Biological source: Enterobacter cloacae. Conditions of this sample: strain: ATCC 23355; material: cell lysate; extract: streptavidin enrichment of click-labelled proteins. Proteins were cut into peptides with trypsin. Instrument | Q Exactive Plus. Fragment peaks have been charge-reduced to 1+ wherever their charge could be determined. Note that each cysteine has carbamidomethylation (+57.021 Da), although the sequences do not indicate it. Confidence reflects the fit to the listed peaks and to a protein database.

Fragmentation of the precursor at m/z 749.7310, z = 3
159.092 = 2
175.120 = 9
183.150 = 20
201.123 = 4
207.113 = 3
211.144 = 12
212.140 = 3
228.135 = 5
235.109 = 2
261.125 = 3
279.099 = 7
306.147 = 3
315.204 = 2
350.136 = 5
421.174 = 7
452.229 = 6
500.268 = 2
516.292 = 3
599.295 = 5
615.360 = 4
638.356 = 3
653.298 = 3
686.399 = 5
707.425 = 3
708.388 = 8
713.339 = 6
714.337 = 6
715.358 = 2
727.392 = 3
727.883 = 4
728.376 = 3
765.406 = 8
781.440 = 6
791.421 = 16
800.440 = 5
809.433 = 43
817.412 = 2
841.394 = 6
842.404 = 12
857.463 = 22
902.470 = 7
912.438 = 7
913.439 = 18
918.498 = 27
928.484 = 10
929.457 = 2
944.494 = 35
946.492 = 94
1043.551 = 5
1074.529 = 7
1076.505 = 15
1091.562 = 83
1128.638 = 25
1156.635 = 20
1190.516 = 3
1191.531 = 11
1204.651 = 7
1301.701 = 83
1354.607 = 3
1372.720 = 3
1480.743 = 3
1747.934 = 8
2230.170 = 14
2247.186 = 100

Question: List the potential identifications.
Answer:
1. RVFAYATHPIFSGNAVNNLR | near certain, 99%

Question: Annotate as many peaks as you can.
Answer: precursor at 2247.186; b_8 at 946.492; y_10 at 1091.562; y_12 at 1301.701; b_7 at 809.433; y_9 at 944.494; a_8 at 918.498; a_10 at 1128.638; y_8 at 857.463; b_10 at 1156.635; internal PI-CO at 183.150; b_7-H2O at 791.421; internal PI at 211.144; b_8-H2O at 928.484; y_1 at 175.120; b_6 at 708.388; y_10-NH3 at 1074.529; y_11 at 1204.651; a_7 at 781.440; y_7 at 800.440; b_9 at 1043.551; internal NL at 228.135; y_6 at 686.399; y_5 at 615.360; b_12-H2O at 1372.720; internal AYA at 306.147; internal AY-CO at 207.113; y_4 at 516.292; internal AY at 235.109

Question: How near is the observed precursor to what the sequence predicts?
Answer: theoretical_mz=749.7309; error=+0.1 ppm.

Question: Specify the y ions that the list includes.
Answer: y1, y4, y5, y6, y7, y8, y9, y10, y11 and y12.